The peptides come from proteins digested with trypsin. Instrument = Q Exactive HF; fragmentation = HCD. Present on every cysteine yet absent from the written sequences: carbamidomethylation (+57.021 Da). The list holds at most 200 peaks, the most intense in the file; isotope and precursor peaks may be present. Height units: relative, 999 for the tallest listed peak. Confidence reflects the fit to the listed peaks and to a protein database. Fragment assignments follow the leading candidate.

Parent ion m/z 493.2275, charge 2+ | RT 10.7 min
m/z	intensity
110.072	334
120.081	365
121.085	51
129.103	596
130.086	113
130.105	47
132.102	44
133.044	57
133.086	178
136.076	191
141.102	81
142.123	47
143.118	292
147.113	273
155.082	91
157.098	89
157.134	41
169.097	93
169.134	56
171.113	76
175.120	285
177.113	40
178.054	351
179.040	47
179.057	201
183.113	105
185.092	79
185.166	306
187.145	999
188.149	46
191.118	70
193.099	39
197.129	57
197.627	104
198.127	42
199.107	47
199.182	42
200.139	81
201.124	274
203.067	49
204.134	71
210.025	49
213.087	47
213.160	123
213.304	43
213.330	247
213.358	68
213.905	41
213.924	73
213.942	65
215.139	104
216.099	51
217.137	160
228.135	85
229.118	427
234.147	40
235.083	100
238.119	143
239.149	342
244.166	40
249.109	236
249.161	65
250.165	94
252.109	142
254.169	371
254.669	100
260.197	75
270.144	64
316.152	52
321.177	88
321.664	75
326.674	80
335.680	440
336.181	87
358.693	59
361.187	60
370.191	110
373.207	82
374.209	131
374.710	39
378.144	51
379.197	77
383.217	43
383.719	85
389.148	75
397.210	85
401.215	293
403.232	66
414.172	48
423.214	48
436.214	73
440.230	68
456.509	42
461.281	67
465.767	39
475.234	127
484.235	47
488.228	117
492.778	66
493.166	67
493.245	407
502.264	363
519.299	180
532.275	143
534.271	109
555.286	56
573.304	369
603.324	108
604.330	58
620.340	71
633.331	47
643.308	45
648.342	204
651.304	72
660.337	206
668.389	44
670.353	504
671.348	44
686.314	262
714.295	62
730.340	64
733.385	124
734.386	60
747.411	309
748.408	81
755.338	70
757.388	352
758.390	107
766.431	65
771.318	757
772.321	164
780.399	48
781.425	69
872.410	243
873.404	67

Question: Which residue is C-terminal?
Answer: K, that is, lysine.

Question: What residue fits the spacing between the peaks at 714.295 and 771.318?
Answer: Observed 57.023, residue mass 57.021, matched to glycine (G).

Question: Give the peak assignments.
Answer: 129.103: y1-H2O, 130.086: y1-NH3, 130.105: y1-H2O iso1, 136.076: imm(Y), 147.113: y1, 187.145: a2, 188.149: a2 iso1, 197.129: b2-H2O, 215.139: b2, 234.147: y2, 244.166: a3, 321.177: y3, 714.295: y6, 771.318: y7, 772.321: y7 iso1

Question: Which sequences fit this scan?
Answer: TIGYDDSSK [high]
Probable co-eluting peptide: LDSPATPER, 2+, precursor 493.25. Ions: 175.120: y1, 229.118: b2, 316.152: b3, 401.215: y3, 502.264: y4, 573.304: y5, 670.353: y6, 757.388: y7, 872.410: y8